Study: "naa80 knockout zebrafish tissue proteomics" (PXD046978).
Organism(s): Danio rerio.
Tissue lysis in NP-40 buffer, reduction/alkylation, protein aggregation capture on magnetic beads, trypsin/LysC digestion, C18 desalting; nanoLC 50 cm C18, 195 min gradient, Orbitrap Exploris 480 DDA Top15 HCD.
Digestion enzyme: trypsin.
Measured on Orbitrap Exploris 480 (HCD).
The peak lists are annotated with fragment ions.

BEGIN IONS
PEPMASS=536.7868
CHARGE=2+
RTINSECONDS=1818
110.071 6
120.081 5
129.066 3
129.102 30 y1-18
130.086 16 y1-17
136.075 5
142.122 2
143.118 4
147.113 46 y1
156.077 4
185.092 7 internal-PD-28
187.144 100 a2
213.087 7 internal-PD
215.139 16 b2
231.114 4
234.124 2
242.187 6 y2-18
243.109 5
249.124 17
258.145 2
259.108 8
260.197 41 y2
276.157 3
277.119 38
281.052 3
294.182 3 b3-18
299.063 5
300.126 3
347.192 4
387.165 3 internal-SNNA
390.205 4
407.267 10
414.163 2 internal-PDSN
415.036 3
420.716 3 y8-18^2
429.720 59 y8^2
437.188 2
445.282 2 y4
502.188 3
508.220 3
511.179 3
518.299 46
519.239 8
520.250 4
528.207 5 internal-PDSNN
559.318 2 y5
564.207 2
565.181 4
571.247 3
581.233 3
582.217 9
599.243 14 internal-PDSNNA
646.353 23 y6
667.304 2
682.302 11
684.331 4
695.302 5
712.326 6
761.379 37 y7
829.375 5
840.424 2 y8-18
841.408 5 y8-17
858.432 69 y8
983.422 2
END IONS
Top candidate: TIPDSNNAIK (99%)
PTMs: none
Molecular formula: C45H77N13O17
Calculated monoisotopic mass: 1071.5560 Da
Precursor error: +2.8 ppm
Bond coverage: 7 of 9
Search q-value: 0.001
Observed mass: 1071.559 Da